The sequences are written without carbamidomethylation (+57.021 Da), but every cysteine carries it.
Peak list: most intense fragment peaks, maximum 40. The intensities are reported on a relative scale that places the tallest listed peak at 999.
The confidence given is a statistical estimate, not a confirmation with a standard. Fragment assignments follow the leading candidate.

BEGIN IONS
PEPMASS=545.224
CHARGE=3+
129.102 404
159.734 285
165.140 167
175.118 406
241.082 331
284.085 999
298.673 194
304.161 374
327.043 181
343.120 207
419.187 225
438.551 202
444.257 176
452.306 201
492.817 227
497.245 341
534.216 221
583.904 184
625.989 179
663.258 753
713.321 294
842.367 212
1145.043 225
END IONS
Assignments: y1 at 175.118; y2 at 304.161; y3 at 419.187; b5 at 497.245; y4 at 534.216; y5 at 663.258; b7 at 713.321; b8 at 842.367
Suggested sequence: RPAGDSEEEEDDER
Reliability: very strong, 99%
Modifications: none; Intensity explained: 40%; Source protein: Transmembrane protein 132D (TMEM132D, Q14C87); Location: 550-563; Protein's organism: Homo sapiens; Precursor neutral mass: 1632.650 Da

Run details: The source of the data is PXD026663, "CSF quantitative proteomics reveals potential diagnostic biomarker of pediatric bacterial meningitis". The material is from Homo sapiens. The sample: material: cerebrospinal fluid. The proteins were cleaved with trypsin. The instrument in this experiment was Q Exactive. Peaks come from MaxQuant's processed lists, in which most multiply charged fragments are given as 1+.